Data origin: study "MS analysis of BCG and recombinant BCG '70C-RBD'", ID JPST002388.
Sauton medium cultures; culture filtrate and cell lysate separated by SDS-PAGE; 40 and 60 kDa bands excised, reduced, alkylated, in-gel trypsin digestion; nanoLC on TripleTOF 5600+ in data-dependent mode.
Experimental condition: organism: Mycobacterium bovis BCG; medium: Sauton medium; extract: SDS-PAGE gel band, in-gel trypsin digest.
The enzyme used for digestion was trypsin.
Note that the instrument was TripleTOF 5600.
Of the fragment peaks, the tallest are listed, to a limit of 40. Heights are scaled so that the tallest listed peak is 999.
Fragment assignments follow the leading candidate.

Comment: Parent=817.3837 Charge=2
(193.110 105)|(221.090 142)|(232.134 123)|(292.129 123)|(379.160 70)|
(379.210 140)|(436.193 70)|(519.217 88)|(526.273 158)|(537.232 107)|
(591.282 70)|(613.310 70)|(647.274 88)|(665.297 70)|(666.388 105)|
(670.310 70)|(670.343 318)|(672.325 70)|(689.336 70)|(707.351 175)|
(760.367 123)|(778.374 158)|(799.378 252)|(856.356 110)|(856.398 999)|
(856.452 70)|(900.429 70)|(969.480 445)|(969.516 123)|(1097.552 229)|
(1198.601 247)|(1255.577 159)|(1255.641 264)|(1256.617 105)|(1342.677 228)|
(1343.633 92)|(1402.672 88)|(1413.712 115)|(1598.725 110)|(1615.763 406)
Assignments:
221.090	b2
292.129	b3
379.160	b4
379.210	y3
519.217	b6-18
526.273	y4
537.232	b6
591.282	y11-17^2
613.310	y5
647.274	b7-18
665.297	b7
670.343	y6
707.351	y14^2
760.367	b8-18
778.374	b8
799.378	y7
856.398	y8
969.480	y9
1097.552	y10
1198.601	y11
1255.577	b13
Matches: {"GYASGTQLGEGSFFGR": 0.99}
Calculated mass: 1632.7532 Da
Intensity explained: 64%
Cleavages seen: 12 of 15
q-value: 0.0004
Stretches of unproven order: G1-Y2, F14-R16